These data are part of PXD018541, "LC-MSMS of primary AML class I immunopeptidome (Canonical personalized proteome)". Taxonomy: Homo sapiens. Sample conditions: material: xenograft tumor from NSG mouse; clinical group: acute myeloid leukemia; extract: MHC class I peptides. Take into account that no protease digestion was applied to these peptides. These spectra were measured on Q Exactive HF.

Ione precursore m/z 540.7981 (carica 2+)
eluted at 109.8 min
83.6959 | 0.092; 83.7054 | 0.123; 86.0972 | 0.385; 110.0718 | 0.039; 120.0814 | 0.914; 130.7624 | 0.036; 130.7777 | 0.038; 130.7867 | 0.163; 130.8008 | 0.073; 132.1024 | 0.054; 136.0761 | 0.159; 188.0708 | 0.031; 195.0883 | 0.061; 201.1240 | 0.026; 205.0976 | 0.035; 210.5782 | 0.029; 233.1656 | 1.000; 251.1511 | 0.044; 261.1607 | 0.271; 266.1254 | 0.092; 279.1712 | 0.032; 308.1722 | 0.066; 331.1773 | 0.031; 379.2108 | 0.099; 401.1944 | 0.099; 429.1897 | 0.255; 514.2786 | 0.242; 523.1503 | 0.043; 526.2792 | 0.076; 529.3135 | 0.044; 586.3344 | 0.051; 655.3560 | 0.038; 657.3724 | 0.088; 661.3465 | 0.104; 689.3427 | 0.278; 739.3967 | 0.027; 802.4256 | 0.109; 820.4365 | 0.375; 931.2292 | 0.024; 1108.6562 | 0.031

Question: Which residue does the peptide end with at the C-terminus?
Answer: Leucine or isoleucine, i.e. L/I.

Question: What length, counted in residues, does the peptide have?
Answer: The peptide has 9 residues.

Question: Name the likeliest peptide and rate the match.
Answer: FLYAGHIFL, probability 99%

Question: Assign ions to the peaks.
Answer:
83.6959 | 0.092 [n/a]; 83.7054 | 0.123 [n/a]; 86.0972 | 0.385 [immonium L/I]; 110.0718 | 0.039 [immonium H]; 120.0814 | 0.914 [immonium F]; 130.7624 | 0.036 [n/a]; 130.7777 | 0.038 [n/a]; 130.7867 | 0.163 [n/a]; 130.8008 | 0.073 [n/a]; 132.1024 | 0.054 [y1]; 136.0761 | 0.159 [immonium Y]; 188.0708 | 0.031 [n/a]; 195.0883 | 0.061 [internal-GH]; 201.1240 | 0.026 [n/a]; 205.0976 | 0.035 [n/a]; 210.5782 | 0.029 [n/a]; 233.1656 | 1.000 [a2]; 251.1511 | 0.044 [internal-HI]; 261.1607 | 0.271 [b2]; 266.1254 | 0.092 [internal-AGH]; 279.1712 | 0.032 [y2]; 308.1722 | 0.066 [internal-GHI]; 331.1773 | 0.031 [n/a]; 379.2108 | 0.099 [internal-AGHI]; 401.1944 | 0.099 [n/a]; 429.1897 | 0.255 [internal-YAGH]; 514.2786 | 0.242 [n/a]; 523.1503 | 0.043 [n/a]; 526.2792 | 0.076 [n/a]; 529.3135 | 0.044 [y4]; 586.3344 | 0.051 [y5]; 655.3560 | 0.038 [n/a]; 657.3724 | 0.088 [y6]; 661.3465 | 0.104 [a6]; 689.3427 | 0.278 [b6]; 739.3967 | 0.027 [n/a]; 802.4256 | 0.109 [b7]; 820.4365 | 0.375 [y7]; 931.2292 | 0.024 [n/a]; 1108.6562 | 0.031 [n/a]